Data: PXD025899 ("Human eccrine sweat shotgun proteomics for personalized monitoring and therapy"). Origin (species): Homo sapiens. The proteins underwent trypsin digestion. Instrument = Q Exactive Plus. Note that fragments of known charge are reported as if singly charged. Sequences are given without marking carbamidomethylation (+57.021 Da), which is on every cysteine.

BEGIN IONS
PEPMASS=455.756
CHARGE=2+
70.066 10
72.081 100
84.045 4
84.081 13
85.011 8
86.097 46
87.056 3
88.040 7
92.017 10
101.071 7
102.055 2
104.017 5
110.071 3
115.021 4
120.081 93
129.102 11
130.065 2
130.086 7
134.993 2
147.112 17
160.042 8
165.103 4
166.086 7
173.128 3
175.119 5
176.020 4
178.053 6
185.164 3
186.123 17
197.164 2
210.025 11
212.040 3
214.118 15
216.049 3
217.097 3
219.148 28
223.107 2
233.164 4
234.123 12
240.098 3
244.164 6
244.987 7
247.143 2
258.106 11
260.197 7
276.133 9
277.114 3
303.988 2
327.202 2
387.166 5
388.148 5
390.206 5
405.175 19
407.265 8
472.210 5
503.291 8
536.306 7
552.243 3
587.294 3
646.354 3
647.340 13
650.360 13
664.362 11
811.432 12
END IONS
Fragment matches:
ion	m/z
y1	147.112
y2	260.197
y3	407.265
y4	536.306
y5	664.362
y6	811.432
b2	247.143
y1-18	129.102
y1-17	130.086
y5-18	646.354
y5-17	647.340
a2	219.148
internal-QE-18	240.098
internal-QE	258.106
internal-FQ	276.133
internal-FQE-18	387.166
internal-FQE	405.175
internal-FQEF	552.243
immonium V	72.081
immonium E-18	84.045
immonium K-17	84.081
immonium L/I	86.097
immonium Q	101.071
immonium E	102.055
immonium F	120.081
Best match: VFQEFIK, probability 0.95
Elemental formula: C45H67N9O11 | Calculated monoisotopic mass: 909.4960 Da | Intensity explained: 67% | Backbone bonds with an ion: 6 of 6 | Protein match: Annexin A6 (ANXA6, P08133) | Protein positions: 562-568 | Neutral mass: 909.497 Da | Order not fixed by the main ion series: none